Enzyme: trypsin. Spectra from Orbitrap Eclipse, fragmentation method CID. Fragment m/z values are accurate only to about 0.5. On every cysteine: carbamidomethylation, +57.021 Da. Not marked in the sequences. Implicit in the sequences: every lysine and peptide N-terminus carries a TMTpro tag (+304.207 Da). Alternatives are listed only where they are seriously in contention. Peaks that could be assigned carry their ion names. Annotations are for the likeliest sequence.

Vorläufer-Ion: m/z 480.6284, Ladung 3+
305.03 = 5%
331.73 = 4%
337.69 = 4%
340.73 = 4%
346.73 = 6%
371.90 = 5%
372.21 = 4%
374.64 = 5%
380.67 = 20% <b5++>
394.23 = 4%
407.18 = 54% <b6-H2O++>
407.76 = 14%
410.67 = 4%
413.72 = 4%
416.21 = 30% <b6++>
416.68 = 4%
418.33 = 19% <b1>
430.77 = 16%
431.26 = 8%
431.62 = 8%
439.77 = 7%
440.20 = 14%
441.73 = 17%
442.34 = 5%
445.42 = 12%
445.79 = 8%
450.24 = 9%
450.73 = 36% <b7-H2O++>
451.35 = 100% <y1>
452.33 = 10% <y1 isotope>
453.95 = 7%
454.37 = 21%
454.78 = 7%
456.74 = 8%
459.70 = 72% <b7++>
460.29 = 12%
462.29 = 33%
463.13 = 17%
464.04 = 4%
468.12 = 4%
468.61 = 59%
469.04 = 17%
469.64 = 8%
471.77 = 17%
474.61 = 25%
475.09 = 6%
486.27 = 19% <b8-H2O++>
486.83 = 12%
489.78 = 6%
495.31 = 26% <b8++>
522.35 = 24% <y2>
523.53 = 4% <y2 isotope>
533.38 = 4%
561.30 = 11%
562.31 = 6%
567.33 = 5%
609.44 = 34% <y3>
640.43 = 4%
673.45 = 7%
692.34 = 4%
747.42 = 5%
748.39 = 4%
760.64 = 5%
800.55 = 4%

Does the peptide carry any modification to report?
No, there is none to report.

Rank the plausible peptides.
LPSGTASAK (very high, 99%)

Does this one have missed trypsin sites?
No.

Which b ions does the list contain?
b1, b5, b6, b7 and b8.

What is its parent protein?
Sugar ABC transporter sugar-binding protein (KY5_6173, A0A291QHK6), residues 402 to 410.

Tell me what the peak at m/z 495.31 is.
The signal at m/z 495.31 corresponds to b8++, namely the first 8 residues (LPSGTASA), charge 2+.